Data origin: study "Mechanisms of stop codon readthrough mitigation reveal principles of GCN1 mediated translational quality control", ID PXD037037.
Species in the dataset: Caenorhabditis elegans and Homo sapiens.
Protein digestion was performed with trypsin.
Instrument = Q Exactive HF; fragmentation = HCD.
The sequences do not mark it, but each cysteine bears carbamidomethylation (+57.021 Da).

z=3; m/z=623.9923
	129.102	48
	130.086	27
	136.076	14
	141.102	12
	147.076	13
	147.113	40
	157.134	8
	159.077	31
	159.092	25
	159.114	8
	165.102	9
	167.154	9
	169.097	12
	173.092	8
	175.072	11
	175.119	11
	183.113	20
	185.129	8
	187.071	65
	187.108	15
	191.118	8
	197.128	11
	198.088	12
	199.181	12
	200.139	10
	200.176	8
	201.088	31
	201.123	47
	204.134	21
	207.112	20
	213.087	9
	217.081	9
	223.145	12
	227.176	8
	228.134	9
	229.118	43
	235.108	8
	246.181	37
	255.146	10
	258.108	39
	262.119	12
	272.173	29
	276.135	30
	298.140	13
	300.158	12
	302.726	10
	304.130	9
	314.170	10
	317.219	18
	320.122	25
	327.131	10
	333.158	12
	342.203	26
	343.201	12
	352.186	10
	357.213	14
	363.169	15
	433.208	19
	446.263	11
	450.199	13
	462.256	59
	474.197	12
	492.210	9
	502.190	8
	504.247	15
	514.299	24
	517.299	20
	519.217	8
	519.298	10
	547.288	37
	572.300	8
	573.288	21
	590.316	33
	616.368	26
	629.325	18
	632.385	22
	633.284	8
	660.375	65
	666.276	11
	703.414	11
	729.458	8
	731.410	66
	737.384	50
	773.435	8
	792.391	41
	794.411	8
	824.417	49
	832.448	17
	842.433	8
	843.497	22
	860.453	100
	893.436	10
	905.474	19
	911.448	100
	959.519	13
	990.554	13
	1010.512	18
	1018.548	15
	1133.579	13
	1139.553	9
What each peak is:
- y1, 147.11
- y2, 246.18
- y4, 462.26
- y5, 590.32
- y6, 737.38
- y7, 824.42
- y8, 911.45
- y9, 1010.51
- y10, 1139.55
- b3, 343.20
- b5, 547.29
- b6, 660.38
- b7, 731.41
- b8, 860.45
- b9, 959.52
- b11, 1133.58
- y1-H2O, 129.10
- y1-NH3, 130.09
- y3-H2O, 357.21
- y5-H2O, 572.30
- y5-NH3, 573.29
- y8-H2O, 893.44
- b8-H2O, 842.43
- a2, 200.18
- a7, 703.41
- AEV internal, 300.16
- LAE internal, 314.17
- DGF internal, 320.12
- SFQ internal, 363.17
- DGFL internal, 433.21
- SSFQ internal, 450.20
- FQSE internal, 492.21
Putative peptide: KVDGFLAEVSSFQSEVK (confidence 99%)
Modifications: none; Elemental formula: C84H132N20O28; Precursor mass error: +1.6 ppm; Share of listed intensity explained: 46%; Bonds covered: 12 of 16; Species: Caenorhabditis elegans; Precursor neutral mass: 1868.955 Da; Order not fixed by the main ion series: K1-D3, G4-F5, S14-E15
Likely also present: DAAFNIVAEIGK (2+), giving b2 187.07, y2 204.13, b3 258.11, y3 317.22, y4 446.26, y5 517.30, b5 519.22, y6 616.37, y8 843.50